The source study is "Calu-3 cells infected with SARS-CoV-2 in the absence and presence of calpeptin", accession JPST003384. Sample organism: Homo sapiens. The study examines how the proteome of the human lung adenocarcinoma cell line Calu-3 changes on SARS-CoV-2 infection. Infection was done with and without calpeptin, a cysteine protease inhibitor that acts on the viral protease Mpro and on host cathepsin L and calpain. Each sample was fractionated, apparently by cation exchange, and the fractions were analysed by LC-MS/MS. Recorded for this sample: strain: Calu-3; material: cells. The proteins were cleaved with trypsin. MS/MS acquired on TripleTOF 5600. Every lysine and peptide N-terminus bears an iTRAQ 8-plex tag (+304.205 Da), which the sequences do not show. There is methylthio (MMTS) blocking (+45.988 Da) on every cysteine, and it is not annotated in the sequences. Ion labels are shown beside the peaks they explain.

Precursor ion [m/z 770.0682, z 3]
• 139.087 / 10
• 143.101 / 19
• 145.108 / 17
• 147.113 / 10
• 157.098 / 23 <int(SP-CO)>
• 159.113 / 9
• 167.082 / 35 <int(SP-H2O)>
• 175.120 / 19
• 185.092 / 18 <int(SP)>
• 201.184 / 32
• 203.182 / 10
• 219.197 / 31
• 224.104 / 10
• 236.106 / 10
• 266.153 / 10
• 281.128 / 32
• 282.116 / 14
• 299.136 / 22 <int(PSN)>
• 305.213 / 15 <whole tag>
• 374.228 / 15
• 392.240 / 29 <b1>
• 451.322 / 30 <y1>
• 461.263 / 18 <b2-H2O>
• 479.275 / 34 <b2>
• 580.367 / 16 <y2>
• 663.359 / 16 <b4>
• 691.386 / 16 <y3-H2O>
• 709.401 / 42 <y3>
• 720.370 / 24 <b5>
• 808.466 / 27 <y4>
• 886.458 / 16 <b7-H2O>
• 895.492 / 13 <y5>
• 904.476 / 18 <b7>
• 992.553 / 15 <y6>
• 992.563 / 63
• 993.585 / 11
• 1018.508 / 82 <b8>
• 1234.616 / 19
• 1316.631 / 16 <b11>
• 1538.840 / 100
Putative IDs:
#1 SSPSGPSNPSNPSVEEK - 0.99
Theoretical neutral mass: 2307.1804 Da
Share of listed intensity explained: 54%
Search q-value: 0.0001
Protein's organism: Homo sapiens
Precursor neutral mass: 2307.183 Da
Stretches of unproven order: P3-S4, P6-S7, P9-N11